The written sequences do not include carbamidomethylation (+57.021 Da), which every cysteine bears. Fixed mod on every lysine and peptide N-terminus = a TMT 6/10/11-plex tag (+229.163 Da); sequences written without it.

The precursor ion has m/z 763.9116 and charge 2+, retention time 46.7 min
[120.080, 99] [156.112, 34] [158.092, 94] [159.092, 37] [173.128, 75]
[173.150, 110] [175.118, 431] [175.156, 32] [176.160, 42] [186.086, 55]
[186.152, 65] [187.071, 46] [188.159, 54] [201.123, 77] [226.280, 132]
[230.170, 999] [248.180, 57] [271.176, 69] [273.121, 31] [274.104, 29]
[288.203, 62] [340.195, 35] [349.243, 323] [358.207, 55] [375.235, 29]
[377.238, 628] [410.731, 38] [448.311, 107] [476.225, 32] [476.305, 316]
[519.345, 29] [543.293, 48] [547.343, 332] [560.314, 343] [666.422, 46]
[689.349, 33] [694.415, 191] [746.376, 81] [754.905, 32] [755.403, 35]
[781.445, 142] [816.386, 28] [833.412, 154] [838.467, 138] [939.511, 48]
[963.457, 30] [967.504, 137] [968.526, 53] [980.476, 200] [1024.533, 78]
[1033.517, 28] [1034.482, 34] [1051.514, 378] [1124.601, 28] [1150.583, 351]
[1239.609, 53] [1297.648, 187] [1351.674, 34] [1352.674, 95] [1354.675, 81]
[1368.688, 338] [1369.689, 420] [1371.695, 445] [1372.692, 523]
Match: FVAFSGEGQSLR (confidence 0.99)
Formula: C66[13C]4H108N17[15N]O20; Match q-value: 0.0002; Protein's organism: Homo sapiens
Annotation: y1 +R (175.118), y2 +L (288.203), y3 +S (375.235), y5 +GQ (560.314), y6 +E (689.349), y7 +G (746.376), y8 +S (833.412), y9 +F (980.476), y10 +A (1051.514), y11 +V (1150.583), b1 +F (377.238), b2 +V (476.305), b3 +A (547.343), b4 +F (694.415), b5 +S (781.445), b6 +G (838.467), b7 +E (967.504), b8 +G (1024.533), b10 +QS (1239.609), y1-17 (158.092), y2-17 (271.176), y3-17 (358.207), y5-17 (543.293), y8-17 (816.386), y9-17 (963.457), y10-17 (1034.482), a1 (349.243), a2 (448.311), a3 (519.345), a7 (939.511), parent-18(2+) (754.905), parent-17(2+) (755.403), int SL-28 (173.128), int GQ (186.086), int GE (187.071), int SL (201.123), int GQS (273.121), int SGE (274.104), imm(F) (120.080), whole tag (230.170)

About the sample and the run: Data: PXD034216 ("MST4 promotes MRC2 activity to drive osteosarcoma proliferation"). The origin of the sample is Homo sapiens. Sample details: strain: SaOS-2; material: osteosarcoma cells; tmt mix: MST4 overexpression and empty vector control, three replicates each. For digestion, trypsin was used. Measured on Orbitrap Fusion (HCD).